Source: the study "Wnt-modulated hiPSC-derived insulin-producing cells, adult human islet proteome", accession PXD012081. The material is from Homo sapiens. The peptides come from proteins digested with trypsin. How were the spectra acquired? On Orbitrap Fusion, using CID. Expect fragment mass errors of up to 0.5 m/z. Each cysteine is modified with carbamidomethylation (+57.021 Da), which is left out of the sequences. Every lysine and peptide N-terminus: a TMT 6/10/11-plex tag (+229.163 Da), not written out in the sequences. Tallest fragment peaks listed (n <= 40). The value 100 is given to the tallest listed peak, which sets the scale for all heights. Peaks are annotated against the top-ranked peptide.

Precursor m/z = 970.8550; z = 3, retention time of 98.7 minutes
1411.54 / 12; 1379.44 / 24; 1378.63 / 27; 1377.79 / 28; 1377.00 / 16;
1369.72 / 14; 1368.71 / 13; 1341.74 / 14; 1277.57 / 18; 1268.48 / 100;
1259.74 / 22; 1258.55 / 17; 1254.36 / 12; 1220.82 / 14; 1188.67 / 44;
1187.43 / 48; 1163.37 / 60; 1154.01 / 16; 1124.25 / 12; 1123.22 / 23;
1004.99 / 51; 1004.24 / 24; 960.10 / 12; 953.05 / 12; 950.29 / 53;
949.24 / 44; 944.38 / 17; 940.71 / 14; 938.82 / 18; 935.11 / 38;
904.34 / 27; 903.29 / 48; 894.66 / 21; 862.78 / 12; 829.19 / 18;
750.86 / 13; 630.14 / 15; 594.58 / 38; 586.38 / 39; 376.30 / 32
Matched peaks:
- y1 +K, 376.30
- y6, 1187.43
- y6++, 594.58
- y7 +A, 1258.55
- y9++ +NQ, 750.86
- y11++ +GV, 829.19
- y12++ +M, 894.66
- y14++ +GY, 1004.99
- y17++ +TTD, 1163.37
- y18++ +D, 1220.82
- y19++ +L, 1277.57
- b4, 586.38
- b7 +TTD, 903.29
- b8 +G, 960.10
- b9 +Y, 1123.22
- b10 +M, 1254.36
- b15++, 862.78
- b20++, 1268.48
- y4-NH3, 944.38
- y8-H2O, 1368.71
- y8-NH3, 1369.72
- b18++ or y17-H2O++, 1154.01
- b7 M+1, 904.34
- b9 M+1, 1124.25
Putative IDs:
* GALDTTDGYMGVNQAPEKLDK	99%
Formula: C118[13C]12H211N28[15N]3O41S
Matched intensity: 63%
Species: Homo sapiens
Precursor neutral mass: 2909.543 Da
Order not shown by the fragments: G1-A2, T5-D7, G11-V12, N13-Q14, P16-D20